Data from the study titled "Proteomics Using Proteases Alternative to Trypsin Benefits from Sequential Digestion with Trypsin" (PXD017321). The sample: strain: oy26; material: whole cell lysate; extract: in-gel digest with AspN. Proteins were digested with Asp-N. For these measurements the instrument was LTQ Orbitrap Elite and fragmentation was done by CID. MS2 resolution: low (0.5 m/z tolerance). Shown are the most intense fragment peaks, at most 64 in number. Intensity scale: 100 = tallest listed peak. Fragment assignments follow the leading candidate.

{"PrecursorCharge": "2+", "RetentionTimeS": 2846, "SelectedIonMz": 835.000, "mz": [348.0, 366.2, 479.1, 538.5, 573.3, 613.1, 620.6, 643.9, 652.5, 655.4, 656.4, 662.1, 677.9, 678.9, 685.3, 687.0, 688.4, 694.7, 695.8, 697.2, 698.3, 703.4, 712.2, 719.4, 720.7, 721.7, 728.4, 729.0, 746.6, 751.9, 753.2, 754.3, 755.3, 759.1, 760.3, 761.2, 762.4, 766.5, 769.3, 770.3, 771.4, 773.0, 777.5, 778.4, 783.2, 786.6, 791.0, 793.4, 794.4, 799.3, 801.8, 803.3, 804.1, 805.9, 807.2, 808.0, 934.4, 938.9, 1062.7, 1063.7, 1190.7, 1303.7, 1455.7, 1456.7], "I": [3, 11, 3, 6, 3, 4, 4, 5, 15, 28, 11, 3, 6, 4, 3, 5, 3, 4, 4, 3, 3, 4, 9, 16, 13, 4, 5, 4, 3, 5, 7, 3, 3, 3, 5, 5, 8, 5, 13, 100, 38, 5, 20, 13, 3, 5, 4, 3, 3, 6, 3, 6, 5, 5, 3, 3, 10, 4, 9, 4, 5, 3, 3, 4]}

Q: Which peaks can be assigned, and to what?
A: 366.2 -> y3 or b3, 479.1 -> b4, 652.5 -> y11^2 or b11^2, 703.4 -> y6-H2O, 712.2 -> y12-H2O^2, 777.5 -> y13^2, 934.4 -> y8, 1062.7 -> y9, 1063.7 -> y9+i, 1190.7 -> y10

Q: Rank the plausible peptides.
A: DIHLKKRGLNKSFI
Match probability: 0.99
Other candidates: n/a

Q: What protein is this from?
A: Nucleoporin nup61 (nup61, Q9USL4), residues 91 to 104.

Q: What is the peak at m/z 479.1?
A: m/z 479.1 is due to b4, that is, the first 4 residues (DIHL), charge 1+.

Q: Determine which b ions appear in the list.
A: b4.

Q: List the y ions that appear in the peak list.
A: y8, y9, y10 and y13.